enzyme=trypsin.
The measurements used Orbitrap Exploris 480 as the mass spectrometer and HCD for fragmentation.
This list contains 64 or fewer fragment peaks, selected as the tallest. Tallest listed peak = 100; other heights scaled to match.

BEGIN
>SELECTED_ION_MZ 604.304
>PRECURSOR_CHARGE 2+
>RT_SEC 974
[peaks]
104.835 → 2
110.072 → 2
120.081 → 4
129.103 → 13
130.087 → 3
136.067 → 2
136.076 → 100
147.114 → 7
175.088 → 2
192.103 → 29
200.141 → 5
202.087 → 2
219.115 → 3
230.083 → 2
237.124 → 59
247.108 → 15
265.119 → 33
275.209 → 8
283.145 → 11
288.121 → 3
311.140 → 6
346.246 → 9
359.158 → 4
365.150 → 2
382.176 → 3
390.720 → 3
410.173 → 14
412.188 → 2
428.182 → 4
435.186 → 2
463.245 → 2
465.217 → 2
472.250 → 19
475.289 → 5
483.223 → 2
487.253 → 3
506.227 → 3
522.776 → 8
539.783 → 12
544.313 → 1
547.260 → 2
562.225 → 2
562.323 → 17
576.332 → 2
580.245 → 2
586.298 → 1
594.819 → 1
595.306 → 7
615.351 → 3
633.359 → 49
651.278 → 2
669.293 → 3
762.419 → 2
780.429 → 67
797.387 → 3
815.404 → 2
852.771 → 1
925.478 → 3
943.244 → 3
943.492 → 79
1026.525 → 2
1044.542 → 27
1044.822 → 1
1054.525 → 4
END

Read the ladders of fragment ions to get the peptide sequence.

For the precursor at m/z 604.304 in charge state 2+, the neutral mass is 1206.593 Da.

With water plus a proton (19.018) as the starting point, the y ladder from the C-terminus reads:
y1 147.114: +128.096 = K
y2 275.209: +128.095 = K
y3 346.246: +71.037 = A
y4 475.289: +129.043 = E
y5 562.323: +87.034 = S
y6 633.359: +71.036 = A
y7 780.429: +147.070 = F
y8 943.492: +163.063 = Y
y9 1044.542: +101.050 = T
Whole peptide (MH+) minus the last y ion: 163.06 = Y

From the N-terminus, the b series, with one proton (1.007) as its origin:
b2 265.119: +264.112 = perhaps T + Y (order unknown)
b3 428.182: +163.063 = Y

matched_peptide = YTYFASEAKK; calculated_mass = 1206.592 Da.

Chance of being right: 99%
Annotated peaks: 120.081 is F immonium; 129.103 is y1-H2O+; 130.087 is y1-NH3+; 136.076 is Y immonium; 147.114 is y1+; 200.141 is AK internal; 219.115 is FA internal; 237.124 is a2+; 247.108 is b2-H2O+; 265.119 is b2+; 275.209 is y2+; 283.145 is YF-CO internal; 288.121 is ASE internal; 311.140 is YF internal; 346.246 is y3+; 359.158 is ASEA internal; 382.176 is YFA internal; 390.720 is y7++; 410.173 is b3-H2O+; 412.188 is TYF internal; 428.182 is b3+; 435.186 is FASE internal; 463.245 is y8-H2O++; 472.250 is y8++; 475.289 is y4+; 483.223 is TYFA internal; 522.776 is y9++; 544.313 is y5-H2O+; 562.323 is y5+; 595.306 is precursor-H2O++; 615.351 is y6-H2O+; 633.359 is y6+; 762.419 is y7-H2O+; 780.429 is y7+; 925.478 is y8-H2O+; 943.492 is y8+; 1026.525 is y9-H2O+; 1044.542 is y9+